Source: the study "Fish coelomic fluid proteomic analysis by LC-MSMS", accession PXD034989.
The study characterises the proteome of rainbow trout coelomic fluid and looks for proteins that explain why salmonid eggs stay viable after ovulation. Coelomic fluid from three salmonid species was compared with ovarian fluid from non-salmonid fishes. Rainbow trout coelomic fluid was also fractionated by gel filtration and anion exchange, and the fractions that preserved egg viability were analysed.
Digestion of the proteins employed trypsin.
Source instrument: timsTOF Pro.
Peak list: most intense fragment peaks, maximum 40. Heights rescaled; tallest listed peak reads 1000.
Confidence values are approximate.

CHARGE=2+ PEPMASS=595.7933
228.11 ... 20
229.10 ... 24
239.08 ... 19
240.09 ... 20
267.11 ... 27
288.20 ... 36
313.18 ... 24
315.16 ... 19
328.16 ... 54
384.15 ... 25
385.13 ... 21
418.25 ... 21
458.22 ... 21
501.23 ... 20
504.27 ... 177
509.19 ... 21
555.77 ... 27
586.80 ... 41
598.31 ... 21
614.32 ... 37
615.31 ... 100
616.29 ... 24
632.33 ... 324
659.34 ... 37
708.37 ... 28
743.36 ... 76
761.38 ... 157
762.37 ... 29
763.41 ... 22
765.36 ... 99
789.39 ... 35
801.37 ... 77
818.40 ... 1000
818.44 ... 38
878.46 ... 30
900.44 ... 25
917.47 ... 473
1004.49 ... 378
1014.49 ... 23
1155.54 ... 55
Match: WSVGEQSELR
Conf.: confident, 99%
Other possibilities: nothing close
Calculated mass: 1189.5728 Da
Precursor error: -0.6 ppm
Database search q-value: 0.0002
Residues the ladder does not order: S7-E8, L9-R10
Peak annotations: y2+ = 288.20, y4+ = 504.27, y5+ = 632.33, y6+ = 761.38, y7+ = 818.40, y8+ = 917.47, y9+ = 1004.49, y5-H2O+ = 614.32, y5-NH3+ = 615.31, y6-H2O+ = 743.36, y7-NH3+ = 801.37, y8-NH3+ = 900.44